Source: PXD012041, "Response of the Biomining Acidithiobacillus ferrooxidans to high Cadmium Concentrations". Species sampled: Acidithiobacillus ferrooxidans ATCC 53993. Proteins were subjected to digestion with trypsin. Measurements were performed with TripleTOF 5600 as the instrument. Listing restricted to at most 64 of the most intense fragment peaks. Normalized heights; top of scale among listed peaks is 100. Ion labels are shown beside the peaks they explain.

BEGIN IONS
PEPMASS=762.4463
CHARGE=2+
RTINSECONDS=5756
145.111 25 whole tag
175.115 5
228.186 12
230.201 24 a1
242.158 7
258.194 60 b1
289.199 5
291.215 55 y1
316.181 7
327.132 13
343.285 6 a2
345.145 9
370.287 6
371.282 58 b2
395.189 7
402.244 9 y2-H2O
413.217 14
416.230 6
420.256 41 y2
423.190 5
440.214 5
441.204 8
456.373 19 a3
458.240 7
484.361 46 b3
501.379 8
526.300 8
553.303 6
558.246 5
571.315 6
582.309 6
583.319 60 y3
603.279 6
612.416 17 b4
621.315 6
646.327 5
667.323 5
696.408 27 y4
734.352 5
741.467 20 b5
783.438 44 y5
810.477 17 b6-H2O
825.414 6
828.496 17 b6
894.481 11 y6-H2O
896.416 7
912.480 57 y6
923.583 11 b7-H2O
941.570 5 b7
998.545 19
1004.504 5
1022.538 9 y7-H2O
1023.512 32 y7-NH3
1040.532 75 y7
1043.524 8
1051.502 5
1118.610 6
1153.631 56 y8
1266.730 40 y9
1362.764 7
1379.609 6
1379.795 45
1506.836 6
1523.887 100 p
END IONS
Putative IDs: {"[+144.1021]-LLIQESIYEK[+144.1021]": "99%"}
Modified residues: an iTRAQ 4-plex tag on the N-terminus and an iTRAQ 4-plex tag on K10; Molecular formula: C65[13C]6H118N14[15N]2O20; Calculated mass: 1522.8850 Da; Precursor mass error: -4.6 ppm; Matched intensity: 76%; Bonds covered: 9 of 9; Protein: Aldehyde dehydrogenase (DN052_15155, A0A2W1KBF7); Location: 307-316; Species: Acidithiobacillus ferrooxidans; Order taken from the database: none